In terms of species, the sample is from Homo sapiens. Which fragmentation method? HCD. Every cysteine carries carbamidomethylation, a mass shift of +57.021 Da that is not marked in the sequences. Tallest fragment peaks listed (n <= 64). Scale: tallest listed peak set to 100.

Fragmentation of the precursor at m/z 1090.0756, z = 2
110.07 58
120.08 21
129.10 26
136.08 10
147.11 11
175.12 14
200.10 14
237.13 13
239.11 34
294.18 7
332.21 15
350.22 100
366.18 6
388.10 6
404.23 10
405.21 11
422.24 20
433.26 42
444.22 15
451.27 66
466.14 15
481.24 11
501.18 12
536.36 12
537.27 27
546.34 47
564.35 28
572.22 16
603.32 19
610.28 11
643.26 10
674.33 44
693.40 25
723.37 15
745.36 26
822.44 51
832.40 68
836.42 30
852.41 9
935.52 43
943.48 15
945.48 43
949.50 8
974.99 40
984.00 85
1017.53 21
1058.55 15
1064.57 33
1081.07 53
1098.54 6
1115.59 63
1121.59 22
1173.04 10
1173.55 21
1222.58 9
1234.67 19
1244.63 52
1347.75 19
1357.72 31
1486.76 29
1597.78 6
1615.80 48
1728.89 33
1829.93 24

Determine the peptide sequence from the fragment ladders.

Since the precursor at m/z 1090.0756 has charge 2+, its neutral mass is 2178.137 Da.

y series, C-terminal end first, starting from the mass of water plus a proton (19.018):
y1 147.11: +128.09 = K
y2 294.18: +147.07 = F
y3 422.24: +128.06 = Q
y4 537.27: +115.03 = D
y5 674.33: +137.06 = H
y6 745.36: +71.03 = A
y7 832.40: +87.04 = S
y8 945.48: +113.08 = L/I
y10 1115.59: +170.11 = a gap that could be A + V, or G + L/I
y11 1244.63: +129.04 = E
y12 1357.72: +113.09 = L/I
y13 1486.76: +129.04 = E
y14 1615.80: +129.04 = E
y15 1728.89: +113.09 = L/I
y16 1829.93: +101.04 = T
Between the last y ion and the whole peptide (MH+): 349.21 = an unread stretch

b ladder (N-terminus first), start = proton (1.007):
b? 350.22: +349.21 = an unread stretch
b? 451.27: +101.05 = T
b? 564.35: +113.08 = L/I
b? 693.40: +129.05 = E
b? 822.44: +129.04 = E
b? 935.52: +113.08 = L/I
b? 1064.57: +129.05 = E
b? 1121.59: +57.02 = G
b? 1234.67: +113.08 = L/I
b? 1347.75: +113.08 = L/I

Partial sequence: [349.21 Da]TLEELEGLLSAHDQFK. L stands for leucine or isoleucine, which have the same mass.

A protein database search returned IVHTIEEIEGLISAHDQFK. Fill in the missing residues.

IVH weighs 349.211, for the gap of 349.21.
The whole peptide comes to 2178.132 Da, against 2178.137 measured.

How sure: 99%
Marked peaks:
110.07	immonium H
120.08	immonium F
129.10	y1-H2O
147.11	y1
237.13	internal-VH
239.11	internal-HT
294.18	y2
332.21	b3-H2O
350.22	b3
404.23	y3-H2O
405.21	y3-NH3
422.24	y3
433.26	b4-H2O
451.27	b4
481.24	internal-HTIE
536.36	a5
537.27	y4
546.34	b5-H2O
564.35	b5
674.33	y5
693.40	b6
745.36	y6
822.44	b7
832.40	y7
935.52	b8
943.48	b17(2+)
945.48	y8
974.99	y17-H2O(2+)
984.00	y17(2+)
1064.57	b9
1081.07	p-H2O(2+)
1115.59	y10
1121.59	b10
1234.67	b11
1244.63	y11
1347.75	b12
1357.72	y12
1486.76	y13
1597.78	y14-H2O
1615.80	y14
1728.89	y15
1829.93	y16